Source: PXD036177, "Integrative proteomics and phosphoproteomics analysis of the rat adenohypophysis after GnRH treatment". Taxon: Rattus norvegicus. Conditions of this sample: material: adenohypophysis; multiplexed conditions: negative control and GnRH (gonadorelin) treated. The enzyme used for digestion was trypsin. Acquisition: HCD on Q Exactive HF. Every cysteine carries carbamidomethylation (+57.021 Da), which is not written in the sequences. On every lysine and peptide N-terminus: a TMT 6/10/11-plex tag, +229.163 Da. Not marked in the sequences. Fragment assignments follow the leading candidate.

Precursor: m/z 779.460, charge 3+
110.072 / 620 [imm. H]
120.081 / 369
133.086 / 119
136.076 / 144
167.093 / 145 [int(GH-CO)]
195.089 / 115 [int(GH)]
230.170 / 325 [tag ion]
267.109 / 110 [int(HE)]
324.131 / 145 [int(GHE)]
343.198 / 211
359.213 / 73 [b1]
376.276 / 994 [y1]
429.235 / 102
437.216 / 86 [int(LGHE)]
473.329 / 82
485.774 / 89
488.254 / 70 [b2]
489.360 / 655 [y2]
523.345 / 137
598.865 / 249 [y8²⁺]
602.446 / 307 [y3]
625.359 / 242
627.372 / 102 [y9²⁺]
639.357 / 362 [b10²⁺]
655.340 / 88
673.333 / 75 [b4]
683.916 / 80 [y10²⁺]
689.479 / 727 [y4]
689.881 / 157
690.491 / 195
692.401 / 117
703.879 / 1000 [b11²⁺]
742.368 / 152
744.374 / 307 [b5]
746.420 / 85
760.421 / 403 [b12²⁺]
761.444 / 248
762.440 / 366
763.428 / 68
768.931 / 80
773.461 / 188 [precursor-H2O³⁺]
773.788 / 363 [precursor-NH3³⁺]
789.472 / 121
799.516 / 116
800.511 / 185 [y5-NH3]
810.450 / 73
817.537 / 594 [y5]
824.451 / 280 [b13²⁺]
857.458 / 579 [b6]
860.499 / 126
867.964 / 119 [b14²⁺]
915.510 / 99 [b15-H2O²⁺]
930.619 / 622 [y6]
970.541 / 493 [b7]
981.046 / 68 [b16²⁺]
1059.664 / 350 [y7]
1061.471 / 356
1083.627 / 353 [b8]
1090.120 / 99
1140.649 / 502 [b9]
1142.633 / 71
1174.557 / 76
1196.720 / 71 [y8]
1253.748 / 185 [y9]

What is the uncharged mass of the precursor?
2335.358 Da, which is the difference m/z − 1.00728 multiplied by 3.

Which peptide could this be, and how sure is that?
1. EEQGALLLGHELQSLLK - 99%

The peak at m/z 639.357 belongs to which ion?
Identity of m/z 639.357: b10²⁺ - the first 10 residues (EEQGALLLGH), charge 2+.